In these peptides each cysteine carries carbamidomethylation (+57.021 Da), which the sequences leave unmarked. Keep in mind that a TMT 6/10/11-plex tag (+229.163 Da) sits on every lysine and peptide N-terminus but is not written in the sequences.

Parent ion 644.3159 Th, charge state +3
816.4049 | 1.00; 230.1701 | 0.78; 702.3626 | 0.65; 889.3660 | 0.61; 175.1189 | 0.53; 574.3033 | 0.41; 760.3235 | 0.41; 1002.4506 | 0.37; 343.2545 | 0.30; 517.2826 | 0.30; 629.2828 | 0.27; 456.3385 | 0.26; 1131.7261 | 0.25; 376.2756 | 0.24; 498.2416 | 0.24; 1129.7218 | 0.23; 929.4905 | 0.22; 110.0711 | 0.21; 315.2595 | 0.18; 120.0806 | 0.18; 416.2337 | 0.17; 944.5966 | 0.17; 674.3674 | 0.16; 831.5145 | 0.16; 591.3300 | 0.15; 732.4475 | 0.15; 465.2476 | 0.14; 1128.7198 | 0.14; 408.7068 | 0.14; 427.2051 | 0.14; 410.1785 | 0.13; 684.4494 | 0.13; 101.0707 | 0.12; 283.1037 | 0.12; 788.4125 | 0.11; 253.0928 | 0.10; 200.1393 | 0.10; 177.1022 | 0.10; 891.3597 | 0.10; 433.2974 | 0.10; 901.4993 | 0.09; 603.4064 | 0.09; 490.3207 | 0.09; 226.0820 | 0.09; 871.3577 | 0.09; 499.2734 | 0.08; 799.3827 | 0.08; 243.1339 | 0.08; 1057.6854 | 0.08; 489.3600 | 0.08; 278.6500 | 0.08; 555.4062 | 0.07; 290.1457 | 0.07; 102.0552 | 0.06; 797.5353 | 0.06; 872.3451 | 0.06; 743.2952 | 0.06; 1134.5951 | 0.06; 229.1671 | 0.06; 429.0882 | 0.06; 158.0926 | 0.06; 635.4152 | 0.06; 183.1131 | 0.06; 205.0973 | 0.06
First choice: GETGQNLLEMMAHDR
Confidence: confident, 99%
Modified residues: only the fixed ones
Bond coverage: 13 of 14
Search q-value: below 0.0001
Order not fixed by the main ion series: G1-E2
Interpreted peaks: [(101.0707, "imm(Q)"), (102.0552, "imm(E)"), (110.0711, "imm(H)"), (158.0926, "y1-17"), (175.1189, "y1"), (230.1701, "whole tag"), (243.1339, "int(LE)"), (253.0928, "int(HD)"), (290.1457, "y2"), (410.1785, "y3-17"), (416.2337, "b2"), (427.2051, "y3"), (498.2416, "y4"), (499.2734, "b3-18"), (517.2826, "b3"), (574.3033, "b4"), (629.2828, "y5"), (674.3674, "a5"), (702.3626, "b5"), (743.2952, "y6-17"), (760.3235, "y6"), (788.4125, "a6"), (799.3827, "b6-17"), (816.4049, "b6"), (871.3577, "y7-18"), (872.3451, "y7-17"), (889.3660, "y7"), (901.4993, "a7"), (929.4905, "b7"), (1002.4506, "y8")]

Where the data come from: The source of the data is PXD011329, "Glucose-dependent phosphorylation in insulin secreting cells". Organism of origin: Rattus norvegicus. Sample details: strain: INS-1E; material: cell lysate; medium: Krebs-Ringer bicarbonate HEPES buffer; multiplexed conditions: high glucose 16.7 mM and low glucose 2.5 mM at 5, 30 and 60 min. The digesting enzyme was trypsin. Measured on LTQ Orbitrap Elite.